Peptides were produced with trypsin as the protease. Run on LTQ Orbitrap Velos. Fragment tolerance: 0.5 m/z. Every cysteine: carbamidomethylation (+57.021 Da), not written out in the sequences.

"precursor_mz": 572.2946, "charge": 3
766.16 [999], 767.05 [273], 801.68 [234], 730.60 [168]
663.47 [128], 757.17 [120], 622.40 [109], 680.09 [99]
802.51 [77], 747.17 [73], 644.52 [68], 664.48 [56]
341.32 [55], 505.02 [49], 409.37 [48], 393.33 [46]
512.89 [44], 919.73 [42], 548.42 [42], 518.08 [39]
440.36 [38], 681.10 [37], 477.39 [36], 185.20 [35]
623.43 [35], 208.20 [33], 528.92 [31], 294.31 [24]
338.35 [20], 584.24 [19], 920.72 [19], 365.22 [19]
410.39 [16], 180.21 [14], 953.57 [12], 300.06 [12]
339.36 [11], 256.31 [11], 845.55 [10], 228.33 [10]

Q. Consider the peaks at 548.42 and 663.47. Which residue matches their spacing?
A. The spacing comes out at 115.05. That corresponds to aspartate (D), residue mass 115.03.

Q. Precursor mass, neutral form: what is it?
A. 1713.862 Da [(m/z − 1.00728) × 3].

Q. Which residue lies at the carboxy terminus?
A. The residue is arginine (R).

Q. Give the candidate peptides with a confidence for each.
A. IAATAGHGNCVDFLIR
Estimated probability: 99%
Lower-ranked matches: none

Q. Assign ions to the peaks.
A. b_2 (185.20), b_10^2 (477.39), y_4 (548.42), b_7 (622.40), b_7 M+1 (623.43), y_11^2 (644.52), y_5 (663.47), y_5 M+1 (664.48), y_12^2 (680.09), y_13^2 (730.60), y_14-H2O^2 (757.17), y_14^2 (766.16), y_15^2 (801.68), b_10 (953.57)

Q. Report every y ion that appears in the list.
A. y4, y5, y11, y12, y13, y14 and y15.

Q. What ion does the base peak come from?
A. m/z 766.16: y_14^2, the last 14 residues (ATAGHGNCVDFLIR), charge 2+.

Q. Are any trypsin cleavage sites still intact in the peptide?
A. Count: 0.